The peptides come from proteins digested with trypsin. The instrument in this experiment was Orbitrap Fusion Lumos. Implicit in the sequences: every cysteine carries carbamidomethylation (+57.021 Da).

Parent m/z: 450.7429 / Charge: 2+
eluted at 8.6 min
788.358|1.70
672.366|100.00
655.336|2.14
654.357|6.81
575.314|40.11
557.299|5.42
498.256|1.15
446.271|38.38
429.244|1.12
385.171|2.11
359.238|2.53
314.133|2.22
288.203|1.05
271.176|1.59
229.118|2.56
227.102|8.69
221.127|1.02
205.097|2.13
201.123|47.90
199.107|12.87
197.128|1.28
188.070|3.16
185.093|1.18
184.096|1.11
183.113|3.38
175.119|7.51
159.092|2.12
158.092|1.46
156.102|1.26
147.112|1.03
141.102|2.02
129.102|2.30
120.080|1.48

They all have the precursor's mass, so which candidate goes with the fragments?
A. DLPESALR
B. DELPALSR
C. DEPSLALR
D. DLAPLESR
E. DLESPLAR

The answer is DLPESALR, option A.

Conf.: high
Assignments:
m/z 158.092: y1-NH3
m/z 175.119: y1
m/z 199.107: internal PE-CO
m/z 201.123: a2
m/z 227.102: internal PE
m/z 229.118: b2
m/z 271.176: y2-NH3
m/z 288.203: y2
m/z 314.133: internal PES
m/z 359.238: y3
m/z 385.171: internal PESA
m/z 429.244: y4-NH3
m/z 446.271: y4
m/z 498.256: internal PESAL
m/z 557.299: y5-H2O
m/z 575.314: y5
m/z 654.357: y6-H2O
m/z 655.336: y6-NH3
m/z 672.366: y6